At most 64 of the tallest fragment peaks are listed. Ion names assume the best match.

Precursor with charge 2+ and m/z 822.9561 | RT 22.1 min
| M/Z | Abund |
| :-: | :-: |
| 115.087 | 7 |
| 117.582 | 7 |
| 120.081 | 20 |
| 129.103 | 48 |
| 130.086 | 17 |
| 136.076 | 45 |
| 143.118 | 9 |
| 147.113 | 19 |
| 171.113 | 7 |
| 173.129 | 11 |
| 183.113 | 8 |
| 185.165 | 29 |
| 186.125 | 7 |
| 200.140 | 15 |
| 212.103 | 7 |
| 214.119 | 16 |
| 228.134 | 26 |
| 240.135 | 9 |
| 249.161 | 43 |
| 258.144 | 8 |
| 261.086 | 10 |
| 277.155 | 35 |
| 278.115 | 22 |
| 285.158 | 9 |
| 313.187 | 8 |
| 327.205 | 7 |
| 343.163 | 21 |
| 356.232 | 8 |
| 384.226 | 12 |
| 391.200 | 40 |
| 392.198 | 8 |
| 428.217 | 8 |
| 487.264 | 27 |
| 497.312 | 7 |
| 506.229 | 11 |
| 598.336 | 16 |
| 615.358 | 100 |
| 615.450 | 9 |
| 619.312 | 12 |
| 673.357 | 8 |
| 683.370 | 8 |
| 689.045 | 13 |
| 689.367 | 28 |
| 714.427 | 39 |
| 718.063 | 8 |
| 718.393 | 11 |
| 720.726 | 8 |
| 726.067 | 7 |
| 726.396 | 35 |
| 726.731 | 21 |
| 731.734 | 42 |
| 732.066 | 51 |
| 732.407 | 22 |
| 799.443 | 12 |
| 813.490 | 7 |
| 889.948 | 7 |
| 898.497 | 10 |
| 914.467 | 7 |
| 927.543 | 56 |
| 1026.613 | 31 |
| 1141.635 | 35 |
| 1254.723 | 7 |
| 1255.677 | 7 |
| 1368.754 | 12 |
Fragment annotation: 615.358: y5 | 927.543: y8 | 129.103: y1-H2O | 136.076: Imm-Y | 249.161: a2 | 391.200: b3 | 714.427: y6 | 1141.635: y10 | 277.155: b2 | 1026.613: y9 | 487.264: b4-NH3 | 228.134: internal-NL | 278.115: internal-YN | 343.163: internal-NLD | 147.113: y1 | 130.086: y1-NH3 | 598.336: y5-NH3 | 214.119: internal-VN | 200.140: internal-NL-CO | 1368.754: y12 | 619.312: b5 | 506.229: internal-YNLD | 313.187: internal-VNV | 428.217: internal-DVNV | 914.467: b8-NH3 | 186.125: internal-VN-CO | 813.490: y7 | 1254.723: y11
Possible identities:
1) IYNLDVNVVPTNRK - 99%
Elemental formula: C73H121N21O22 | Calculated monoisotopic mass: 1643.8995 Da | Cleavages seen: 9 of 13 | Protein match: Protein translocase subunit SecA (secA, A0A0K2G7Q5) | Organism: Nitrospira moscoviensis | Precursor neutral mass: 1643.898 Da | Order not fixed by the main ion series: I1-Y2, P10-R13

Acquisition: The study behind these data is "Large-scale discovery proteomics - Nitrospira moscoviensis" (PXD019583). Material from Nitrospira moscoviensis was analysed. Recorded for this sample: strain: M-1; genome: NZ_CP011801.1; material: cells; medium: NOB mineral salts medium with nitrite; setting: membrane bioreactor, steady state; extract: membrane protein fraction (DDM solubilised). enzyme=trypsin. MS used: Q Exactive.